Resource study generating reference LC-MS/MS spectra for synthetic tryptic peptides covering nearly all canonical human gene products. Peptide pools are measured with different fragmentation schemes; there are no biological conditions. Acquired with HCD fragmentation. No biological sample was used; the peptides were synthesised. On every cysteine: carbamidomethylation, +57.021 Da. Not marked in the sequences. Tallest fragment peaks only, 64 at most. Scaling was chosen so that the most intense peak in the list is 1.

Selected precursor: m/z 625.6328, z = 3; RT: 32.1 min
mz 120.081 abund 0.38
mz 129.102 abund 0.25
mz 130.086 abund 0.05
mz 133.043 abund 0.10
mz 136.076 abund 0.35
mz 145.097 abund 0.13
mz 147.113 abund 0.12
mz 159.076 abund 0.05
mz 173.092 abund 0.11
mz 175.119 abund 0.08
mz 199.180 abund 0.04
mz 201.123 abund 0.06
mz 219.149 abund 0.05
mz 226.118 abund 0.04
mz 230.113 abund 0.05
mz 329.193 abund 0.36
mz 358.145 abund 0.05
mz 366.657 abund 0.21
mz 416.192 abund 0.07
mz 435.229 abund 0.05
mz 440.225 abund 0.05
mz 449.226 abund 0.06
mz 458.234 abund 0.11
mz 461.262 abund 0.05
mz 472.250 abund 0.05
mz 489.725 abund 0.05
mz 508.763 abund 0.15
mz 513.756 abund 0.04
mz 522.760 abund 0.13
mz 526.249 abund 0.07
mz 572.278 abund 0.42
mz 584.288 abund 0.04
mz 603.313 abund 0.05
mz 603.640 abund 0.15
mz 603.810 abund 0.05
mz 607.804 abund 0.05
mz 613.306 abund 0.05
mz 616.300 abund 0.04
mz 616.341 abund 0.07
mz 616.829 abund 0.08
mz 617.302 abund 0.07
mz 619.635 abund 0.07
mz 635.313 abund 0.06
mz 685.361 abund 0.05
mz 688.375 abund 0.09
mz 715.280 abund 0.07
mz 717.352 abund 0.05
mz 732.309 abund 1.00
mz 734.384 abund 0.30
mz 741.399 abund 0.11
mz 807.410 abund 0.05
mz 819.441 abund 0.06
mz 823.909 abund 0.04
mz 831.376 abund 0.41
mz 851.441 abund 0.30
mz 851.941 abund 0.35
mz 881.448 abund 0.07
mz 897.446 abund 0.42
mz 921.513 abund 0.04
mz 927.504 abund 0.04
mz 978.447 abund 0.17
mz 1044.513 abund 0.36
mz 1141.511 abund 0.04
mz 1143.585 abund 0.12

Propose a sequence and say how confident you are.
TGANKYVYFVCNEPGR - confident

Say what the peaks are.
120.08: imm(F)
133.04: imm(C(cam))
136.08: imm(Y)
159.08: b2
175.12: y1
230.11: b3
329.19: y3
358.15: y6-NH3++
366.66: y6++
416.19: y7++
440.23: y4-H2O
449.23: b8++
458.23: y4
472.25: b5
489.73: y8++
513.76: b9-H2O++
522.76: b9++
572.28: y5
617.30: b6-H2O
619.64: precursor-H2O+++
635.31: b6
715.28: y6-NH3
717.35: b7-NH3
732.31: y6
734.38: b7
831.38: y7
897.45: b8
978.45: y8
1044.51: b9
1141.51: y9
1143.59: b10

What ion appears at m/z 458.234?
The peak at m/z 458.234 belongs to y4, i.e. the last 4 residues (EPGR), charge 1+.

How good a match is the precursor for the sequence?
Calc. m/z 625.6333, error -0.8 ppm.